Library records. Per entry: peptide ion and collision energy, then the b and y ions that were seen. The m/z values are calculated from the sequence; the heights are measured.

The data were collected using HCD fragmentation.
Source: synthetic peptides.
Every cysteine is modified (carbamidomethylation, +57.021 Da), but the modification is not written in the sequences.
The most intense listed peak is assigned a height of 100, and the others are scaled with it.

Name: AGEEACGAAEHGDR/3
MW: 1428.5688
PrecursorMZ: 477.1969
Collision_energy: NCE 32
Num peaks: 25
129.066 42 b2
175.119 26 y1
242.617 14 y4(2+)
258.108 24 b3
290.146 4 y2
307.138 4 y5(2+)
342.657 19 y6(2+)
347.167 39 y3
378.175 13 y7(2+)
387.151 12 b4
406.686 74 y8(2+)
458.188 2 b5
484.226 56 y4
486.701 100 y9(2+)
522.220 63 y10(2+)
586.741 23 y11(2+)
613.269 30 y5
651.262 5 y12(2+)
679.773 14 y13(2+)
684.306 45 y6
755.343 17 y7
812.365 61 y8
972.395 18 y9
1043.432 7 y10
1172.475 1 y11

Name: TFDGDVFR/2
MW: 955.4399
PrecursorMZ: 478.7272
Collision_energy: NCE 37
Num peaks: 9
175.119 28 y1
249.123 8 b2
322.187 8 y2
364.150 1 b3
421.256 53 y3
536.283 6 y4
593.304 66 y5
708.331 100 y6
855.400 11 y7

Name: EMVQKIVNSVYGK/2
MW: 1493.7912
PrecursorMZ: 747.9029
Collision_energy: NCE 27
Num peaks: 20
147.113 20 y1
204.134 50 y2
261.090 50 b2
360.159 20 b3
367.198 70 y3
488.217 10 b4
553.298 10 y5
568.327 30 y10(2+)
616.312 10 b5
617.861 60 y11(2+)
667.341 40 y6
683.382 40 y12(2+)
729.396 40 b6
766.409 70 y7
828.465 10 b7
879.493 100 y8
1007.588 80 y9
1128.608 20 b10
1135.647 40 y10
1234.715 10 y11

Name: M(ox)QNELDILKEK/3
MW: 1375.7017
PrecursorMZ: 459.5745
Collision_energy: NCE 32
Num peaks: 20
147.113 14 y1
202.629 2 y3(2+)
259.171 14 y4(2+)
276.101 25 b2
276.155 34 y2
315.713 26 y5(2+)
373.226 24 y6(2+)
390.144 18 b3
404.250 55 y3
429.768 15 y7(2+)
494.290 6 y8(2+)
517.334 100 y4
519.187 60 b4
551.311 11 y9(2+)
630.419 37 y5
632.271 6 b5
745.445 57 y6
747.298 18 b6
858.529 18 y7
987.572 3 y8

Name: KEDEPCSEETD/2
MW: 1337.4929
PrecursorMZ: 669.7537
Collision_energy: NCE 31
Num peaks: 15
134.045 26 y1
235.092 100 y2
258.145 6 b2
364.135 6 y3
373.172 10 b3
488.190 4 b8(2+)
502.214 59 b4
552.711 8 b9(2+)
599.267 5 b5
759.298 33 b6
837.293 30 y7
846.330 25 b7
975.372 51 b8
1104.415 83 b9
1205.463 4 b10

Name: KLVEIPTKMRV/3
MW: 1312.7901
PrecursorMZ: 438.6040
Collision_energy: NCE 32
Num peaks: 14
118.086 21 y1
242.186 12 b2
366.215 54 y6(2+)
405.228 21 y3
422.757 19 y7(2+)
470.297 12 b4
533.323 19 y4
536.813 12 y9(2+)
583.381 8 b5
593.355 11 y10(2+)
634.370 33 y5
731.423 100 y6
844.507 11 y7
973.550 13 y8

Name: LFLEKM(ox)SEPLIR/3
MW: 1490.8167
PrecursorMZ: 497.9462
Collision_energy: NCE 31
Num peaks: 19
175.119 12 y1
249.674 16 y4(2+)
261.160 33 b2
288.203 6 y2
374.244 2 b3
401.287 7 y3
495.276 37 y8(2+)
498.340 100 y4
503.286 1 b4
559.797 17 y9(2+)
616.339 58 y10(2+)
627.382 5 y5
689.874 34 y11(2+)
714.414 24 y6
861.450 19 y7
865.449 2 b7
989.545 6 y8
994.491 1 b8
1118.587 2 y9

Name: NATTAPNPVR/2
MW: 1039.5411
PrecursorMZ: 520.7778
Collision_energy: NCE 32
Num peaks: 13
175.119 5 y1
186.087 32 b2
287.135 9 b3
291.672 15 y5(2+)
327.190 4 y6(2+)
371.240 8 y3
459.220 2 b5
485.283 3 y4
582.336 100 y5
653.373 37 y6
754.421 66 y7
855.468 63 y8
926.505 1 y9

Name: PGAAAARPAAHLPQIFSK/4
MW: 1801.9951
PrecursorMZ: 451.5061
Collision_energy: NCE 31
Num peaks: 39
147.113 13 y1
155.081 13 b2
226.119 45 b3
234.145 16 y2
297.156 8 b4
298.169 4 b7(2+)
324.510 29 b11(3+)
360.208 65 y6(2+)
362.205 5 b12(3+)
368.193 3 b5
381.213 21 y3
382.214 13 b9(2+)
394.556 2 b13(3+)
416.750 4 y7(2+)
417.733 55 b10(2+)
437.242 24 b14(3+)
474.937 3 b15(3+)
485.279 3 y8(2+)
486.262 82 b11(2+)
494.297 25 y4
526.635 4 y15(3+)
542.804 16 b12(2+)
550.314 3 y16(3+)
569.321 13 y17(3+)
591.331 4 b13(2+)
595.331 3 b7
604.843 3 y11(2+)
622.356 14 y5
655.360 13 b14(2+)
711.902 2 b15(2+)
718.412 4 y13(2+)
719.409 100 y6
753.931 5 y14(2+)
763.421 4 b9
789.449 12 y15(2+)
832.493 7 y7
834.458 57 b10
971.517 5 b11
1084.601 3 b12

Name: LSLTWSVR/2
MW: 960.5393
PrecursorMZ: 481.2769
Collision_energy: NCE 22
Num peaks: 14
175.119 4 y1
201.123 51 b2
274.187 3 y2
314.207 7 b3
324.677 3 y5(2+)
361.219 24 y3
381.219 36 y6(2+)
415.255 18 b4
424.735 4 y7(2+)
547.299 68 y4
601.334 2 b5
648.346 100 y5
761.430 87 y6
848.462 58 y7

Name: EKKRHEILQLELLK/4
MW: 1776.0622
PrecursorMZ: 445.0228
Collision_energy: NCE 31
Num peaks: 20
147.113 56 y1
187.144 3 y3(2+)
260.197 51 y2
308.207 5 y5(2+)
340.204 6 b5(2+)
345.542 11 b8(3+)
373.281 59 y3
388.228 33 b9(3+)
404.725 8 b6(2+)
461.267 63 b7(2+)
485.321 8 y8(2+)
502.324 65 y4
517.809 100 b8(2+)
542.341 4 b4
581.838 86 b9(2+)
615.408 45 y5
638.380 21 b10(2+)
702.902 9 b11(2+)
743.466 5 y6
808.442 4 b6

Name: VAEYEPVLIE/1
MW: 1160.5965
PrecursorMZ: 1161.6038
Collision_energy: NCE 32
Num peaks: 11
148.060 9 y1
171.113 51 b2
261.145 20 y2
300.155 87 b3
374.229 24 y3
463.219 40 b4
570.350 100 y5
592.261 44 b5
689.314 38 b6
788.383 29 b7
901.467 20 b8

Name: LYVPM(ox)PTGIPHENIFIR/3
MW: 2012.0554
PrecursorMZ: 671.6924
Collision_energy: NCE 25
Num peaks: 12
175.119 2 y1
277.155 90 b2
376.223 16 b3
513.280 8 y8(2+)
662.398 2 y5
697.383 44 y12(2+)
770.901 5 y13(2+)
791.441 2 y6
819.427 100 y14(2+)
868.961 11 y15(2+)
1025.553 13 y8
1393.759 7 y12